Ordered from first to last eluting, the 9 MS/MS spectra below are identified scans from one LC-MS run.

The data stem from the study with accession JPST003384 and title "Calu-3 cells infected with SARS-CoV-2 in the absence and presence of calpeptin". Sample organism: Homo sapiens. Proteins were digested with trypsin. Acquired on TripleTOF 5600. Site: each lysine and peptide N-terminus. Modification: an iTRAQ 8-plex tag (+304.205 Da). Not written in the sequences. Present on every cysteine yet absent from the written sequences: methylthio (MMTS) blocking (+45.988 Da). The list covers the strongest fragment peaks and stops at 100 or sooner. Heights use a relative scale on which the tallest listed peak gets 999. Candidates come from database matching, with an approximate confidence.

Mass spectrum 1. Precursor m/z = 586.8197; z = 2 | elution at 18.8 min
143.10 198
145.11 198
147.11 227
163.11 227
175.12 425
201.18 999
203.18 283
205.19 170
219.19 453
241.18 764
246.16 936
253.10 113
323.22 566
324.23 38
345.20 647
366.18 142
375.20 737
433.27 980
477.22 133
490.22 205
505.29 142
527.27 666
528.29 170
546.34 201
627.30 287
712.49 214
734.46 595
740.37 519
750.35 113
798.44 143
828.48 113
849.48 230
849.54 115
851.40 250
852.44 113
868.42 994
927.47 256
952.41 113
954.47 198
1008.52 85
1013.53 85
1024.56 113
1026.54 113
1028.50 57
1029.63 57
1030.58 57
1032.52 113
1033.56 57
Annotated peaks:
433.27: b(1)
246.16: y(2)
375.20: y(3)
740.37: y(6)
175.12: y(1)
627.30: y(5)
927.47: b(5)
490.22: y(4)
546.34: b(2)
798.44: b(4)
366.18: internal LHD
Top candidate: QLHDEAR, probability 99%
Formula: C42[13C]7H81N16[15N]O16
Measured neutral mass: 1171.625 Da

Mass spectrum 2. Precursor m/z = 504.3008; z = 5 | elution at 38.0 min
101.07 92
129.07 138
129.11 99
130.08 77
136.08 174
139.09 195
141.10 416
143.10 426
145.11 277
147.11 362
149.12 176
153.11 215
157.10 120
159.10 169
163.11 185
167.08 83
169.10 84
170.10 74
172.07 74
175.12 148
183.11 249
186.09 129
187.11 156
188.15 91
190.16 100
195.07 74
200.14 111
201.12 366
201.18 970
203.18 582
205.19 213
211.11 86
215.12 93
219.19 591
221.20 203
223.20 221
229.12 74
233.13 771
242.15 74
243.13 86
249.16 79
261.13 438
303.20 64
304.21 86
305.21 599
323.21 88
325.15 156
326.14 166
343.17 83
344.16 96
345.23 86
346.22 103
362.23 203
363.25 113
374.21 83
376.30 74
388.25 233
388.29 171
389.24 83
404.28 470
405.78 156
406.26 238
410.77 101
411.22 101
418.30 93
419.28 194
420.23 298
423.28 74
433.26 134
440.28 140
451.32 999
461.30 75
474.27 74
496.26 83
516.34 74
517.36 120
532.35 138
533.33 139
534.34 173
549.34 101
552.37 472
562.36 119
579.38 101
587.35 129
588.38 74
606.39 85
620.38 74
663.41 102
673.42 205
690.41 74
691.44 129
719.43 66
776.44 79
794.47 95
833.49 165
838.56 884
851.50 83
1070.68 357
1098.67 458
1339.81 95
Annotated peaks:
451.32: y(1)
838.56: b(2)
305.21: tag ion
552.37: y(2)
1098.67: b(4)
1070.68: a(4)
406.26: b(1)
136.08: imm(Y)
833.49: y(6)-18
410.77: b(2)-18^2
1339.81: b(6)
794.47: y(5)
101.07: imm(Q)
606.39: b(5)^2
374.21: internal PYI
851.50: y(6)
474.27: y(7)-17^2
719.43: y(4)-18
Top candidate: TKPYIQVDIGGGQTK, probability 99%
Formula: C92[13C]21H189N28[15N]3O32
Measured neutral mass: 2516.468 Da

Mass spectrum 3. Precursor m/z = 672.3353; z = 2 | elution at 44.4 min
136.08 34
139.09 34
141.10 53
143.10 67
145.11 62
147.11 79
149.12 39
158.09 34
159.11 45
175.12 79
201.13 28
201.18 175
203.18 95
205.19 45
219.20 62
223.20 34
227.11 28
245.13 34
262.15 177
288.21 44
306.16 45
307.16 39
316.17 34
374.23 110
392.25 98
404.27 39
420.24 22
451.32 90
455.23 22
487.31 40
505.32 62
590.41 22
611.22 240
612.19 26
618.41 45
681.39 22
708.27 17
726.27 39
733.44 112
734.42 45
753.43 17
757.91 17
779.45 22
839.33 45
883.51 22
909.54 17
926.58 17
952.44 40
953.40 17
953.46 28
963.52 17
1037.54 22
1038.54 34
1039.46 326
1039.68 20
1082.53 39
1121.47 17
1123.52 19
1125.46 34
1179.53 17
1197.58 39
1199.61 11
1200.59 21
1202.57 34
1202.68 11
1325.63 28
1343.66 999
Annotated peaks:
1343.66: prec
611.22: y(5)
262.15: y(2)
733.44: b(4)
392.25: b(1)
175.12: y(1)
505.32: b(2)
839.33: y(7)
618.41: b(3)
487.31: b(2)-18
952.44: y(8)
726.27: y(6)
1082.53: b(7)
245.13: y(2)-17
158.09: y(1)-17
953.46: b(6)
590.41: a(3)
Top candidate: SLLDACESR, probability 99%
Formula: C47[13C]7H94N15[15N]O19S2
Measured neutral mass: 1342.656 Da

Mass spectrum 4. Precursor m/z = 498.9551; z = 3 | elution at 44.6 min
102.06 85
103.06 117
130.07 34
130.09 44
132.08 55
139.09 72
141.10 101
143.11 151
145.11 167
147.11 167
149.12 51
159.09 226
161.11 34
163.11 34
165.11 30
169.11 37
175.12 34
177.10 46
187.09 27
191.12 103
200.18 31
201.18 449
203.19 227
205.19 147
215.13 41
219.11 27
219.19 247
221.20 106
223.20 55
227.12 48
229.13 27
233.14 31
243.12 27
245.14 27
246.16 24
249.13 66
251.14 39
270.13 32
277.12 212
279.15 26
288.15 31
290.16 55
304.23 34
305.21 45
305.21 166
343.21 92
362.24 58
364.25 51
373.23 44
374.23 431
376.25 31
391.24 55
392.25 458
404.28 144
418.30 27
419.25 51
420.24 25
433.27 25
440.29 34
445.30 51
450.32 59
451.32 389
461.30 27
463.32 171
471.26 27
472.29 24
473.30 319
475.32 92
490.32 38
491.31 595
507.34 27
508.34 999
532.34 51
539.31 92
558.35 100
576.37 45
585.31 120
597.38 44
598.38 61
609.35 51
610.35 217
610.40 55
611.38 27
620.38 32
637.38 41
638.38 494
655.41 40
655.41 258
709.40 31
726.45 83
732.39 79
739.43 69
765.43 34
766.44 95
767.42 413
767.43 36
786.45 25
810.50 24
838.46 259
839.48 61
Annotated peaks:
392.25: b(1)
451.32: y(1)
610.35: b(3)
305.21: tag ion
766.44: b(5)
539.31: b(2)
598.38: y(2)
364.25: a(1)
786.45: y(4)
Top candidate: SFAVGMFK, probability 90%
Formula: C56[13C]14H111N15[15N]2O16S
Measured neutral mass: 1493.843 Da

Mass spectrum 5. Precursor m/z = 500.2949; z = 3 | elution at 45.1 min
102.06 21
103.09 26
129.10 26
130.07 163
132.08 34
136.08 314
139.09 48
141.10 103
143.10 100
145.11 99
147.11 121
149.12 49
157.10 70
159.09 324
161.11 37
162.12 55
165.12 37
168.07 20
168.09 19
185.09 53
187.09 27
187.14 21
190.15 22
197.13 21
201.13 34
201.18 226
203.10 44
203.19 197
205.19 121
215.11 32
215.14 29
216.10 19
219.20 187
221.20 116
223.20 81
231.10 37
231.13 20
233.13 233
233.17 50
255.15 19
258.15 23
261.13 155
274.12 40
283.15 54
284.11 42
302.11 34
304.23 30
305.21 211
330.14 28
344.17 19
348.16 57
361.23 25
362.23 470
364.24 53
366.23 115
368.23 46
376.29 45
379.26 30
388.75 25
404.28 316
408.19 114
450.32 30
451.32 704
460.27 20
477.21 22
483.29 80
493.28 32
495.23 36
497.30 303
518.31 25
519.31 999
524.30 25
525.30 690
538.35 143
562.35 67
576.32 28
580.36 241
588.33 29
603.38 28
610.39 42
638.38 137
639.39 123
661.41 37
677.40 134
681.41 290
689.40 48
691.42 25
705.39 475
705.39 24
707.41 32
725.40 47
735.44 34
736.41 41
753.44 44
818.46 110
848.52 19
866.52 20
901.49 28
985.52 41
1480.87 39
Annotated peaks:
519.31: b(2)
451.32: y(1)
705.39: b(3)
159.09: imm(W)
404.28: b(1)
681.41: y(3)
580.36: y(2)
305.21: tag ion
677.40: a(3)
818.46: b(4)
562.35: y(2)-18
376.29: a(1)
388.75: y(4)-18^2
Top candidate: VDWLTEK, probability 99%
Formula: C55[13C]14H111N15[15N]2O19
Measured neutral mass: 1497.863 Da

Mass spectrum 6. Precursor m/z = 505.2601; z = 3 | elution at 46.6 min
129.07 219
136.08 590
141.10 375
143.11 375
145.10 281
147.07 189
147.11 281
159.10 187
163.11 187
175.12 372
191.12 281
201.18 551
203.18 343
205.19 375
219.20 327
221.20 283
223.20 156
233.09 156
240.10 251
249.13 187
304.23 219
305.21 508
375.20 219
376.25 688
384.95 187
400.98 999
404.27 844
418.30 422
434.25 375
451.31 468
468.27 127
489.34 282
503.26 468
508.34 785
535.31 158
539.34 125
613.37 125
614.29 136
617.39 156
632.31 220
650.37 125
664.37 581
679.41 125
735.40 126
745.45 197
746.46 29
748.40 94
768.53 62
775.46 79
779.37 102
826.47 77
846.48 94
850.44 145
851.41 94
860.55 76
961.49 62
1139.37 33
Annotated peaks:
404.27: b(1)
664.37: b(3)
305.21: tag ion
503.26: y(4)
175.12: y(1)
632.31: y(5)
375.20: y(3)
614.29: y(5)-18
735.40: b(4)
779.37: y(6)
Top candidate: VMEAFEQAER, probability 99%
Formula: C58[13C]7H104N17[15N]O21S
Measured neutral mass: 1512.758 Da

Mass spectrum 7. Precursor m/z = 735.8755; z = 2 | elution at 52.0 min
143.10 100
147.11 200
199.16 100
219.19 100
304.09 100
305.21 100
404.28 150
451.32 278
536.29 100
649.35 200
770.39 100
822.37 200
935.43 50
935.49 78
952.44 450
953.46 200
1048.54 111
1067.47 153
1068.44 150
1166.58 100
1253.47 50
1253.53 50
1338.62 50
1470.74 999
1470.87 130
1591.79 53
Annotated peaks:
1470.74: prec
952.44: y(8)
649.35: y(5)
1067.47: y(9)
404.28: b(1)
305.21: tag ion
935.49: b(6)
935.43: y(8)-17
Top candidate: VDGMDILCVR, probability 90%
Formula: C54[13C]7H107N16[15N]O18S3
Measured neutral mass: 1469.736 Da

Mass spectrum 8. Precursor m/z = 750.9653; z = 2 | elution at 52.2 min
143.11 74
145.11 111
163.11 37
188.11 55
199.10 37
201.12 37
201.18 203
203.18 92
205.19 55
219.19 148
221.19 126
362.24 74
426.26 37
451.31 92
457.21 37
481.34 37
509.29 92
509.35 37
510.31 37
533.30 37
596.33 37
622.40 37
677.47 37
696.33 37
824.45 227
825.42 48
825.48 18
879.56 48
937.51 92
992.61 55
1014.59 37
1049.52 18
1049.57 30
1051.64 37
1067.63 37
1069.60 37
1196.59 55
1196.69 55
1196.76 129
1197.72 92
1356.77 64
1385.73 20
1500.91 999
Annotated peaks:
824.45: b(5)
362.24: b(1)
992.61: y(6)
879.56: y(5)
677.47: y(3)
Top candidate: GFLSDLLK, probability 90%
Formula: C56[13C]14H117N15[15N]2O18
Measured neutral mass: 1499.916 Da

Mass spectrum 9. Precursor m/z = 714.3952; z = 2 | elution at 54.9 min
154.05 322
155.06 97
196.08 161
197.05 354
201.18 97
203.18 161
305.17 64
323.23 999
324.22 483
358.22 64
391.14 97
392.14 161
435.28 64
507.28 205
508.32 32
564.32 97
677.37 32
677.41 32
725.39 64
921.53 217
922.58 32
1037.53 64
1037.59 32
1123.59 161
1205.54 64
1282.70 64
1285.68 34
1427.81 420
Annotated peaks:
921.53: y(7)
507.28: b(2)
564.32: y(4)
305.17: y(2)-17
435.28: y(3)
Top candidate: SDPFLEIFR, probability 90%
Formula: C60[13C]7H102N15[15N]O18
Measured neutral mass: 1426.776 Da